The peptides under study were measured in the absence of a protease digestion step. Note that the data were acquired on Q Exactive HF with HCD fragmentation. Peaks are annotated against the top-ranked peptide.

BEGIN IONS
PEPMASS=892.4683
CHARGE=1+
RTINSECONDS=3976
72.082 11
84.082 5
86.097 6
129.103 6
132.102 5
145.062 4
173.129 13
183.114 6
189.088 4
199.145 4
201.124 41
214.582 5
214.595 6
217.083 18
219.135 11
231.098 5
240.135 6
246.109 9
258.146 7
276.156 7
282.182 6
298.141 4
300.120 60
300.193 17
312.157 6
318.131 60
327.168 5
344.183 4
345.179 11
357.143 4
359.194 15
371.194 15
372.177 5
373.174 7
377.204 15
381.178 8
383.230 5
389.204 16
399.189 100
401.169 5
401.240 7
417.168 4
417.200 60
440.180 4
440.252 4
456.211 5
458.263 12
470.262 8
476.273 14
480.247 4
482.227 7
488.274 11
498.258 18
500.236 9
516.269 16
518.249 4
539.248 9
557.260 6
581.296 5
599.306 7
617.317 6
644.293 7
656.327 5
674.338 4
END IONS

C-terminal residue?
L/I, that is, leucine or isoleucine.

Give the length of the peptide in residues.
9 residues.

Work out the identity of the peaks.
y1 = 132.10, y2 = 219.14, y3 = 276.16, y4 = 377.20, y5 = 476.27, b2 = 217.08, b3 = 318.13, b4 = 417.20, b5 = 516.27, b6 = 617.32, b7 = 674.34, y2-H2O = 201.12, y3-H2O = 258.15, y4-H2O = 359.19, y5-H2O = 458.26, b4-H2O = 399.19, b5-H2O = 498.26, b6-H2O = 599.31, b7-H2O = 656.33, a2 = 189.09, a4 = 389.20, a5 = 488.27, internal-GS = 145.06, internal-VV = 199.15, internal-ET = 231.10, internal-TGS = 246.11, internal-TVV-H2O = 282.18, internal-TVV = 300.19, internal-VTGS = 345.18, internal-TVVT = 401.24, immonium V = 72.08, immonium L/I = 86.10

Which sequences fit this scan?
SETVVTGSL
Estimated confidence: confident